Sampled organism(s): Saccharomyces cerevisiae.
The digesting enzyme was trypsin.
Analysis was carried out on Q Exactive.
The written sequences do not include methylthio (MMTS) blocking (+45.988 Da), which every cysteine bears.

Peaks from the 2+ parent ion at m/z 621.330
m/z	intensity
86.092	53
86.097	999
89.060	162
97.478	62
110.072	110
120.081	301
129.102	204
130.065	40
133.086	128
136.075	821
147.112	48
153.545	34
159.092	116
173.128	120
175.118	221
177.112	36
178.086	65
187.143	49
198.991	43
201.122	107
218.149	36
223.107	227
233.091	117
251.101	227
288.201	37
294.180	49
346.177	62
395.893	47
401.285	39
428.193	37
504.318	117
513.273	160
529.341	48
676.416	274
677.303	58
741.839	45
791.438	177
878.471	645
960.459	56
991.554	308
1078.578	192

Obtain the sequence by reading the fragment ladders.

With m/z 621.330 and charge 2+, the precursor has a neutral mass of 1240.645 Da.

y series (read from the C-terminus; start 19.018, water plus a proton):
y1 175.118: +156.100 = R
y2 288.201: +113.083 = L/I
y3 401.285: +113.084 = L/I
y4 529.341: +128.056 = Q
y5 676.416: +147.075 = F
y6 791.438: +115.022 = D
y7 878.471: +87.033 = S
y8 991.554: +113.083 = L/I
y9 1078.578: +87.024 = S
From the end of the y ladder to the whole peptide (MH+): 163.07 = Y

So the match is YSLSDFQILR, and its mass works out to 1240.645 Da. The steps do not tell L from I, so the letters chosen there are not shown by the ladders.

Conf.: secure
Peak labels: y1 175.118; y2 288.201; y3 401.285; y4 529.341; y5 676.416; y6 791.438; y7 878.471; y8 991.554; y9 1078.578; b2 251.101; b2-H2O 233.091; b3-H2O 346.177; a2 223.107; internal SL-CO 173.128; internal SL 201.122; imm(L/I) 86.097; imm(F) 120.081; imm(Y) 136.075